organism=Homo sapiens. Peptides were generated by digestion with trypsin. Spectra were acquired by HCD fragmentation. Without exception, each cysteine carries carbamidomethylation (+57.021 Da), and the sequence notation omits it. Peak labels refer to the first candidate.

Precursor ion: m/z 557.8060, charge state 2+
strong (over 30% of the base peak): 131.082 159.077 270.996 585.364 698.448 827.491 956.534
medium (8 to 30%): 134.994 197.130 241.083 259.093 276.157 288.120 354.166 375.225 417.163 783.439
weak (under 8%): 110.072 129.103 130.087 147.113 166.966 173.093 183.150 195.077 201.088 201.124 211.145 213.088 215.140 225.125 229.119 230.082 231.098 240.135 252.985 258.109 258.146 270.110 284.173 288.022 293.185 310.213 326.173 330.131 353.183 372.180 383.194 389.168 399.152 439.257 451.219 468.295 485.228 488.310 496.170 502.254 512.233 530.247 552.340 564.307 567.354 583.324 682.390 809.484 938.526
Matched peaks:
* 147.113 = y1 +K
* 276.157 = y2 +E
* 375.225 = y3 +V
* 488.310 = y4 +L
* 585.364 = y5 +P
* 293.185 = y5 2+
* 698.448 = y6 +L
* 827.491 = y7 +E
* 956.534 = y8 +Q[+0.9840]
* 159.077 = b2 +SA
* 288.120 = b3 +Q[+0.9840]
* 417.163 = b4 +E
* 530.247 = b5 +L
* 129.103 = y1-H2O
* 130.087 = y1-NH3
* 258.146 = y2-H2O
* 567.354 = y5-H2O
* 809.484 = y7-H2O
* 938.526 = y8-H2O
* 270.110 = b3-H2O
* 399.152 = b4-H2O
* 512.233 = b5-H2O
* 131.082 = a2
* 389.168 = a4
* 502.254 = a5
* 173.093 = internal AQ[+0.9840]-CO
* 183.150 = internal LP-CO
* 201.088 = internal AQ[+0.9840]
* 201.124 = internal VE-CO
* 211.145 = internal LP
* 229.119 = internal VE
* 231.098 = internal Q[+0.9840]E-CO
* 241.083 = internal Q[+0.9840]E-H2O
* 259.093 = internal Q[+0.9840]E
* 310.213 = internal PLV
* 330.131 = internal AQ[+0.9840]E
* 354.166 = internal Q[+0.9840]EL-H2O
* 372.180 = internal Q[+0.9840]EL
* 439.257 = internal PLVE
Sequence: SAQ[+0.9840]ELPLVEK
Reliability: 0.99
Elemental formula: C49H83N11O18
Theoretical neutral mass: 1113.5918 Da
Precursor mass error: +5.1 ppm
Organism: Homo sapiens
Measured neutral mass: 1113.597 Da
Order taken from the database: S1-A2